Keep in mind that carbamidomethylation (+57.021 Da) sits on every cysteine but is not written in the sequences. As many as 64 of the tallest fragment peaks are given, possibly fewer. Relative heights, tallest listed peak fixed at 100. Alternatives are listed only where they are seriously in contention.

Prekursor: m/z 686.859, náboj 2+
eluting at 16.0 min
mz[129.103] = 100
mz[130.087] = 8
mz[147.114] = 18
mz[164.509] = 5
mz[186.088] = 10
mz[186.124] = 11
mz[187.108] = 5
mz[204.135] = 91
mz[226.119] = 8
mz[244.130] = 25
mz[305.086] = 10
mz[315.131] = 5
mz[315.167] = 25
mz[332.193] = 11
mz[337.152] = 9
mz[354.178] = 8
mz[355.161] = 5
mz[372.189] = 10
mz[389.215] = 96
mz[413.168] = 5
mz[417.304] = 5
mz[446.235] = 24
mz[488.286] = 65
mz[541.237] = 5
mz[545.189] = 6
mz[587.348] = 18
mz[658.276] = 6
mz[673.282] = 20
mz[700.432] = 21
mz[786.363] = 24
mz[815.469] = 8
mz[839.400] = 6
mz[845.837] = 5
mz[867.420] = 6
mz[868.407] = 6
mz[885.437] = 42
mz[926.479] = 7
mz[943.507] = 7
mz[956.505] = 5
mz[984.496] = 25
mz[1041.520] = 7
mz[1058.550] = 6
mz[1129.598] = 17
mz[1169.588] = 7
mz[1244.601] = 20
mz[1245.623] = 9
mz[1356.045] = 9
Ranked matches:
* KDGEQDLVVGQGK, probability 99%
PTMs: none
Monoisotopic mass: 1371.6994 Da
Share of listed intensity explained: 86%
Cleavages seen: 11 of 12
Protein match: O-acetylhomoserine aminocarboxypropyltransferase (SMACR_02379, A0A8S8ZSU4)
Position in protein: 433-445
Precursor neutral mass: 1371.703 Da
Peaks accounted for: y1 = 147.114 | y2 = 204.135 | y3 = 332.193 | y4 = 389.215 | y5 = 488.286 | y6 = 587.348 | y7 = 700.432 | y8 = 815.469 | y9 = 943.507 | y11 = 1129.598 | y12 = 1244.601 | b2 = 244.130 | b6 = 673.282 | b7 = 786.363 | b8 = 885.437 | b9 = 984.496 | b10 = 1041.520 | b11 = 1169.588 | y1-H2O = 129.103 | y1-NH3 = 130.087 | y2-H2O = 186.124 | y2-NH3 = 187.108 | y3-NH3 = 315.167 | y4-NH3 = 372.189 | y9-NH3 = 926.479 | b2-H2O = 226.119 | b4-NH3 = 413.168 | b8-H2O = 867.420 | b8-NH3 = 868.407 | a9 = 956.505 | internal GQ = 186.088 | internal GEQ = 315.131

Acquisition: Sample from Sordaria macrospora. Recorded for this sample: genotype: wild type; medium: SWG medium. The proteins had been digested by trypsin. Instrument: Q Exactive HF (fragmentation by HCD).